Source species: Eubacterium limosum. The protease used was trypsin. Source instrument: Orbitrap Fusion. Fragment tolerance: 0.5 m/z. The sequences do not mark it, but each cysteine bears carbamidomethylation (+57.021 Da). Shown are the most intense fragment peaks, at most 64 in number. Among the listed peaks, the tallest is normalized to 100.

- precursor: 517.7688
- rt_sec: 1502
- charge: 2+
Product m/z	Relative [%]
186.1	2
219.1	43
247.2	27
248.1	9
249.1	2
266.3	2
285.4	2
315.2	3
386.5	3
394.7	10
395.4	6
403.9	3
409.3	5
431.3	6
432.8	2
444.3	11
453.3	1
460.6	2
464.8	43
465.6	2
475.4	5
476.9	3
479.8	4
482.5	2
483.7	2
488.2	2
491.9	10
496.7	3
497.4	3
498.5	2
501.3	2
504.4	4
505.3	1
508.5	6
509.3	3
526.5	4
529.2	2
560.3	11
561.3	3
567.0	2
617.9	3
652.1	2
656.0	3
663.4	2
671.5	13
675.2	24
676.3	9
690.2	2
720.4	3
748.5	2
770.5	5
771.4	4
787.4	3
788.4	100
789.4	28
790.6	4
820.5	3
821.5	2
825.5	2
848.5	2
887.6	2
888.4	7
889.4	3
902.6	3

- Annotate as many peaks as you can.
  219.1: a2; 247.2: b2; 266.3: y2-H2O; 394.7: y6++; 431.3: y3; 444.3: y7++; 475.4: b4; 560.3: y4; 561.3: y4 isotope; 675.2: y5; 676.3: y5 isotope; 770.5: y6-H2O; 788.4: y6; 789.4: y6 isotope; 887.6: y7; 888.4: b7; 889.4: b7 isotope

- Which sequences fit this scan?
  * FVIDEFHK (firm, 99%)